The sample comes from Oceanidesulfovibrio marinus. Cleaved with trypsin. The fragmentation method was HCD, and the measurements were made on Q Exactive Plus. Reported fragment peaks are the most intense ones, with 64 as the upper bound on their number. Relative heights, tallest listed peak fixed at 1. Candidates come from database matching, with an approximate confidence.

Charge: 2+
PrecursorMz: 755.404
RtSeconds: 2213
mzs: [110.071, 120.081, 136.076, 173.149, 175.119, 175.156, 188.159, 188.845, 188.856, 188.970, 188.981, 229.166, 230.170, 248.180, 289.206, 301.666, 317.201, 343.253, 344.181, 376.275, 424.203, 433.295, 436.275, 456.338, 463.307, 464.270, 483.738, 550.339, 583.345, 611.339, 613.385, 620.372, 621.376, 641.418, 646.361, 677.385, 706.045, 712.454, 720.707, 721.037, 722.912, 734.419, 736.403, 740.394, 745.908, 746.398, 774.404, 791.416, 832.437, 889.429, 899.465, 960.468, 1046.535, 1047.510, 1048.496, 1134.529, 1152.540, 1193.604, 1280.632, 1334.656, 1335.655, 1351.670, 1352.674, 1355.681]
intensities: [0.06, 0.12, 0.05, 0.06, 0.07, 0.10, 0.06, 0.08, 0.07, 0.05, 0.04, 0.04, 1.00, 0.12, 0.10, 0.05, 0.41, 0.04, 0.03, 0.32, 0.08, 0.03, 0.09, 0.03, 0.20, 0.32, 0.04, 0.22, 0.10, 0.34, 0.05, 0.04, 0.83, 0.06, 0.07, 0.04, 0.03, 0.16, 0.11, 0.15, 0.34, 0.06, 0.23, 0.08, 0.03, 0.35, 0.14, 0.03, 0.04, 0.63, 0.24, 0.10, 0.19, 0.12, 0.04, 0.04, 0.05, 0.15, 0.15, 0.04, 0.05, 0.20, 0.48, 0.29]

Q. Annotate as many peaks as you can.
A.
ion	m/z
y1 +K[TMT6plex]	376.275
y2 +S	463.307
y3 +S	550.339
y4 +A	621.376
y5 +D	736.403
y6 +Y	899.465
y7 +F	1046.535
y8 +F	1193.604
b1 +[TMT6plex]-S	317.201
b2 +F	464.270
b3 +F	611.339
b4 +Y	774.404
b5 +D	889.429
b6 +A	960.468
b8 +SS	1134.529
a1	289.206
a2	436.275
a3	583.345
p-H2O^2	746.398
immonium F	120.081
immonium Y	136.076
whole tag	230.170

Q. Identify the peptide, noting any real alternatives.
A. [TMT6plex]-SFFYDASSK[TMT6plex], probability 0.99

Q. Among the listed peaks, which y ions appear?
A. y1, y2, y3, y4, y5, y6, y7 and y8.

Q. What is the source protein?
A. Right handed beta helix domain-containing protein (E8L03_01630, A0ABX6NC08), residues 188 to 196 (shared; other genes: 1).